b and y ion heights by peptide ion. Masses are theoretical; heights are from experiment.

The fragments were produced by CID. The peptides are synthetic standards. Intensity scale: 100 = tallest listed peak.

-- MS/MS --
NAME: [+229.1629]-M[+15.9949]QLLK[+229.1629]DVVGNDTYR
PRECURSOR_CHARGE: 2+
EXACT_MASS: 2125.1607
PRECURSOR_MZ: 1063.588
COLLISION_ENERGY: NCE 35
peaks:
• 338.182	2 y2
• 377.206	2 b1
• 439.230	42 y3
• 505.264	3 b2
• 554.257	7 y4
• 618.348	4 b3
• 668.300	3 y5
• 698.375	3 y10++
• 701.431	3 b8++
• 725.321	29 y6
• 731.432	2 b4
• 754.917	3 y11++
• 811.459	4 y12++
• 824.390	11 y7
• 844.476	2 b11++
• 875.488	5 y13++
• 895.000	3 b12++
• 923.458	100 y8
• 976.532	10 b13++
• 1038.485	20 y9
• 1088.690	10 b5
• 1203.717	54 b6
• 1302.786	10 b7
• 1395.743	11 y10
• 1401.854	14 b8
• 1458.875	3 b9
• 1508.827	13 y11
• 1572.918	2 b10
• 1621.911	3 y12
• 1687.945	34 b11
• 1749.970	6 y13
• 1788.993	1 b12
• 1952.056	6 b13

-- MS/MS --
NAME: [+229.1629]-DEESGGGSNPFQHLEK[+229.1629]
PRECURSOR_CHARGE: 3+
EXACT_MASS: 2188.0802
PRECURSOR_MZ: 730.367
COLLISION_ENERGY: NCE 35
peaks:
• 345.197	16 b1
• 376.276	61 y1
• 378.234	24 y4++
• 442.264	8 y5++
• 474.240	12 b2
• 505.318	94 y2
• 515.798	5 y6++
• 564.324	47 y7++
• 603.282	20 b3
• 618.402	79 y3
• 621.346	8 y8++
• 664.862	7 y9++
• 690.314	15 b4
• 693.372	16 y10++
• 721.883	100 y11++
• 747.336	10 b5
• 750.394	2 y12++
• 755.461	76 y4
• 786.350	67 b13++
• 793.910	19 y13++
• 804.357	9 b6
• 842.892	60 b14++
• 858.431	6 y14++
• 861.379	11 b7
• 883.520	22 y5
• 907.413	38 b15++
• 922.952	10 y15++
• 948.411	14 b8
• 1030.588	9 y6
• 1062.454	89 b9
• 1127.641	10 y7
• 1159.506	3 b10
• 1306.575	15 b11
• 1434.633	22 b12

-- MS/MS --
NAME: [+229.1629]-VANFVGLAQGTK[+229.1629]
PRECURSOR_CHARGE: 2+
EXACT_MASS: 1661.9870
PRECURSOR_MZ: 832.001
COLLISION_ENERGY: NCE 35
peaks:
• 329.239	21 b1
• 376.276	16 y1
• 400.276	13 b2
• 477.323	7 y2
• 514.319	31 b3
• 534.345	31 y3
• 632.367	2 y10++
• 661.387	52 b4
• 662.403	41 y4
• 667.885	2 y11++
• 733.441	46 y5
• 760.456	58 b5
• 817.477	19 b6
• 846.525	11 y6
• 903.546	100 y7
• 930.561	32 b7
• 1001.598	26 b8
• 1002.615	50 y8
• 1129.657	23 b9
• 1149.683	22 y9
• 1186.678	5 b10
• 1263.726	22 y10
• 1287.726	9 b11
• 1334.763	34 y11

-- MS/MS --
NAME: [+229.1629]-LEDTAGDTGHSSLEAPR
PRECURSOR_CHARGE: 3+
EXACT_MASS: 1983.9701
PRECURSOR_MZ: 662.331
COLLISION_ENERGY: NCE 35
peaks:
• 272.172	6 y2
• 343.254	33 b1
• 380.203	1 y7++
• 448.733	19 y8++
• 472.297	20 b2
• 477.244	7 y9++
• 527.767	43 y10++
• 585.336	23 y5
• 587.324	59 b3
• 613.792	26 y12++
• 649.310	10 y13++
• 672.367	36 y6
• 688.371	9 b4
• 699.834	22 y14++
• 700.828	16 b12++
• 757.370	18 b13++
• 759.409	100 b5
• 816.430	8 b6
• 821.892	39 b14++
• 857.410	15 b15++
• 896.458	14 y8
• 905.936	4 b16++
• 931.457	66 b7
• 953.480	12 y9
• 1032.505	9 b8
• 1054.528	3 y10
• 1089.526	30 b9
• 1169.555	17 y11
• 1226.585	2 b10
• 1400.649	4 b12

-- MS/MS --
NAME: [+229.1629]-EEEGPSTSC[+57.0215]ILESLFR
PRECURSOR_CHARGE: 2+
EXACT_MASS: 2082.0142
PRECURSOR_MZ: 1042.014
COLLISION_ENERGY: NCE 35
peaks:
• 322.187	3 y2
• 359.213	27 b1
• 435.271	4 y3
• 488.255	53 b2
• 522.303	55 y4
• 562.792	4 y9++
• 617.298	68 b3
• 651.346	17 y5
• 656.832	3 y11++
• 674.319	38 b4
• 705.358	2 y12++
• 764.430	23 y6
• 771.372	5 b5
• 858.404	19 b6
• 877.514	11 y7
• 959.452	18 b7
• 1046.484	5 b8
• 1124.577	27 y9
• 1206.515	18 b9
• 1225.625	22 y10
• 1312.657	5 y11
• 1319.599	26 b10
• 1409.709	50 y12
• 1432.683	23 b11
• 1466.731	100 y13
• 1561.725	40 b12
• 1595.773	34 y14
• 1648.757	6 b13
• 1724.816	21 y15
• 1761.841	4 b14
• 1908.910	11 b15

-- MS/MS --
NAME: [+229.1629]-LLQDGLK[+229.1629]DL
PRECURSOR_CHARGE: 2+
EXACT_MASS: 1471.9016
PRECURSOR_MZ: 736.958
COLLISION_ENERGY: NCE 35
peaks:
• 343.254	15 b1
• 456.338	11 b2
• 584.397	8 b3
• 604.387	8 y3
• 613.897	23 b7++
• 671.411	100 b8++
• 699.424	78 b4
• 717.471	2 y4
• 756.445	4 b5
• 774.492	72 y5
• 869.529	5 b6
• 889.519	12 y6
• 1017.578	11 y7
• 1130.662	19 y8

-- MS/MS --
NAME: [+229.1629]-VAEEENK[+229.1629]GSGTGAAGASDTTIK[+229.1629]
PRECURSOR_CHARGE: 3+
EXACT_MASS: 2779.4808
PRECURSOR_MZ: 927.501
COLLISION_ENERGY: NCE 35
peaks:
• 329.239	9 b1
• 376.276	28 y1
• 400.276	6 b2
• 489.360	15 y2
• 529.318	16 b3
• 590.407	12 y3
• 629.856	13 b7++
• 658.361	20 b4
• 691.455	75 y4
• 701.883	16 b9++
• 730.393	11 b10++
• 761.899	2 y15++
• 780.917	23 b11++
• 787.404	17 b5
• 806.482	15 y5
• 809.428	12 b12++
• 844.946	31 b13++
• 880.465	27 b14++
• 893.514	30 y6
• 901.446	13 b6
• 908.976	25 b15++
• 940.528	7 y16++
• 944.494	32 b16++
• 964.551	10 y7
• 988.010	19 b17++
• 997.550	25 y17++
• 1021.573	34 y8
• 1045.524	100 b18++
• 1062.071	18 y18++
• 1092.610	20 y9
• 1096.048	9 b19++
• 1126.592	20 y19++
• 1146.571	18 b20++
• 1163.647	8 y10
• 1191.113	13 y20++
• 1203.113	9 b21++
• 1220.668	12 y11
• 1226.632	49 y21++
• 1258.704	6 b7
• 1315.726	4 b8
• 1321.716	4 y12
• 1378.738	7 y13
• 1402.758	2 b9
• 1459.779	2 b10
• 1465.770	3 y14
• 1522.791	7 y15
• 1560.827	2 b11
• 1617.848	1 b12
• 1688.885	2 b13
• 1759.923	1 b14

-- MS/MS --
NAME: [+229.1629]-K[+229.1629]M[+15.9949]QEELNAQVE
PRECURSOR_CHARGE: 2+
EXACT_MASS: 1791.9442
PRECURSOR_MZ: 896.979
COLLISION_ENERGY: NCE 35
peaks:
• 560.267	3 y5
• 587.428	4 b1
• 617.349	6 b6++
• 673.352	3 y6
• 674.371	22 b7++
• 709.889	28 b8++
• 734.464	1 b2
• 773.919	100 b9++
• 823.453	55 b10++
• 991.565	3 b4
• 1120.607	4 b5
• 1233.691	5 b6
• 1347.734	2 b7
• 1418.771	4 b8

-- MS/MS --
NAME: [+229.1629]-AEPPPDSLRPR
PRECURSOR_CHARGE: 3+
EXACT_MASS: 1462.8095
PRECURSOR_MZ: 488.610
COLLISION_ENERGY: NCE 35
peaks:
• 175.119	3 y1
• 271.182	2 y4++
• 272.172	7 y2
• 301.207	4 b1
• 314.698	100 y5++
• 420.738	4 y7++
• 428.273	2 y3
• 430.250	49 b2
• 469.264	13 y8++
• 517.791	62 y9++
• 527.303	19 b3
• 582.312	5 y10++
• 596.830	8 b9++
• 624.355	1 b4
• 628.389	6 y5
• 645.356	5 b10++
• 743.416	2 y6
• 836.435	23 b6
• 840.469	5 y7